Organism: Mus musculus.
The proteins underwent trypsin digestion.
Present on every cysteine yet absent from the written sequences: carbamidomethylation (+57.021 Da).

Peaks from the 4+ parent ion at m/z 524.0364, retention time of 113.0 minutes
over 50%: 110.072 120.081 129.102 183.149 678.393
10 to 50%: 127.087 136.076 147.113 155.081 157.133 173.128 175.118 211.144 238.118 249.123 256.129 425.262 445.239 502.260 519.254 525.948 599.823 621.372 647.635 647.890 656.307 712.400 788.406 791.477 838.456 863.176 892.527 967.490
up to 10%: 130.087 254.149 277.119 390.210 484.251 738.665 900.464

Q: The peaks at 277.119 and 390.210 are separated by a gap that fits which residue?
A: The residue mass of leucine or isoleucine (L/I) is 113.084, which matches the gap of 113.091.

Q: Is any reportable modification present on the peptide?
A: Modifications to report: none.

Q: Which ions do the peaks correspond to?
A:
  175.118 y1
  425.262 y3
  838.456 y7
  967.490 y8
  484.251 y8++
  788.406 y14++
  525.948 y14+++
  277.119 b2
  390.210 b3
  712.400 b6
  900.464 b8
  249.123 a2
  110.072 imm H
  120.081 imm F

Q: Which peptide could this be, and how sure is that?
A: FEIKPPGMIIEGDQLHIR - 99%

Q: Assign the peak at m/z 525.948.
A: The peak at m/z 525.948 is assigned to y14+++, which represents the last 14 residues (PPGMIIEGDQLHIR), charge 3+.